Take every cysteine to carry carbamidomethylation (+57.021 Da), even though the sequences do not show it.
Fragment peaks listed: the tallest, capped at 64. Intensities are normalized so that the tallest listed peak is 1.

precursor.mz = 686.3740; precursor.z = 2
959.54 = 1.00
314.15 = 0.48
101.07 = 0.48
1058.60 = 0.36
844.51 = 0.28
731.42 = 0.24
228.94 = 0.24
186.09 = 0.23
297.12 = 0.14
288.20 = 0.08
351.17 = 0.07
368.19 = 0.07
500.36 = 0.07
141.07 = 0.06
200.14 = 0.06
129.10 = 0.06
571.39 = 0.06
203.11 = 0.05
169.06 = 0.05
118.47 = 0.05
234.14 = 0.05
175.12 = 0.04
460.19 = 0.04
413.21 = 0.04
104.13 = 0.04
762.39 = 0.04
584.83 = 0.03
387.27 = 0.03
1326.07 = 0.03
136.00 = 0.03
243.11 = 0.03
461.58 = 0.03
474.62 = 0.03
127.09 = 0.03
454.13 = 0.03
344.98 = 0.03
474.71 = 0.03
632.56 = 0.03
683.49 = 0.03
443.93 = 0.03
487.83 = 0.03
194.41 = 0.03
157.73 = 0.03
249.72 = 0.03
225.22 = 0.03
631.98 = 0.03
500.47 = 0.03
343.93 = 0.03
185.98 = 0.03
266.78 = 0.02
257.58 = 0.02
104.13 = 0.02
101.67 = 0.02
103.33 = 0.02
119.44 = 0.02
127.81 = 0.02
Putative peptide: ANQVDICALVLR (prob. 99%)
Mods: only the fixed ones | Molecular formula: C58H102N18O18S | Theoretical neutral mass: 1370.7340 Da | Precursor mass error: -0.4 ppm | Share of listed intensity explained: 71% | Cleavages seen: 10 of 11 | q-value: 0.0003 | Protein match: Small ribosomal subunit protein uS3m (Mrps24, Q9CQV5) | Location: 114-125 | Species: Mus musculus | Observed mass: 1370.733 Da
Assigned peaks: 959.54: y8+ | 314.15: b3+ | 101.07: Q immonium | 1058.60: y9+ | 844.51: y7+ | 731.42: y6+ | 186.09: b2+ | 297.12: b3-NH3+ | 288.20: y2+ | 500.36: y4+ | 571.39: y5+ | 169.06: b2-NH3+ | 175.12: y1+ | 460.19: internal DICA | 413.21: b4+ | 584.83: y10-H2O++ | 387.27: y3+ | 243.11: internal NQ

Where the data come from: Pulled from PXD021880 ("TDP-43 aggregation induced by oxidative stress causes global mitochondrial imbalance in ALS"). Sample origin: Mus musculus. Digestion enzyme: trypsin. The spectra were recorded on Q Exactive HF. Multiply charged fragments may be listed at their singly charged m/z, since the data were charge-deconvoluted.